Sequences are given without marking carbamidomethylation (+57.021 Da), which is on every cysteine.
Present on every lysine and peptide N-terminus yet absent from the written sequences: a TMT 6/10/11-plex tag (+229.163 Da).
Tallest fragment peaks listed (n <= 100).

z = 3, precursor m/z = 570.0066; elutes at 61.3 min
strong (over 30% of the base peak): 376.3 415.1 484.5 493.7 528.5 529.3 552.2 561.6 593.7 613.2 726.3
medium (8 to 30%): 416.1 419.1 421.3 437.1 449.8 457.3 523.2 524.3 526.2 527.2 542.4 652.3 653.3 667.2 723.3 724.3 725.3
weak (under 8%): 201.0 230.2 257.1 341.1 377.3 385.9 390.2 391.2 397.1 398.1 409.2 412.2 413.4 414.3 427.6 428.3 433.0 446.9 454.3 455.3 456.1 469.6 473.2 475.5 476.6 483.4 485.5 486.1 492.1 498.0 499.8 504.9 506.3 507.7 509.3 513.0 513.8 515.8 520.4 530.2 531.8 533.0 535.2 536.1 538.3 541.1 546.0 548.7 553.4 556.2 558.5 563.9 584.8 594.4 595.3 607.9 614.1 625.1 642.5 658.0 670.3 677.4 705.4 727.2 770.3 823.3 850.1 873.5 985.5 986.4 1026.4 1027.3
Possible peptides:
* AQLQTTLAEFK (prob. 90%)
Modifications: only the fixed ones | Chemical formula: C72[13C]8H132N16[15N]2O22 | Precursor error: +0.4 ppm | Backbone bonds with an ion: 7 of 10 | Species: Mus musculus | Measured neutral mass: 1706.998 Da
Fragment matches:
ion	m/z
y1	376.3
y2	523.2
y3	652.3
y4	723.3
y5++	419.1
b3	542.4
b4	670.3
b6++	437.1
b7	985.5
b7++	493.7
b8++	528.5
b9++	593.7
b10++	667.2
b4-NH3	653.3
b7-H2O++	484.5
y1 13C	377.3

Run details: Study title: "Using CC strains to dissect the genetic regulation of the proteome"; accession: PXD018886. The material is from Mus musculus. Recorded for this sample: material: liver; strain: Collaborative Cross inbred strains (mixed); mixed: 10 Collaborative Cross mice of both sexes plus pooled reference channel. Protease used: trypsin. The instrument was Orbitrap Fusion Lumos, and the fragmentation method was CID. MS2 resolution: low (0.5 m/z tolerance).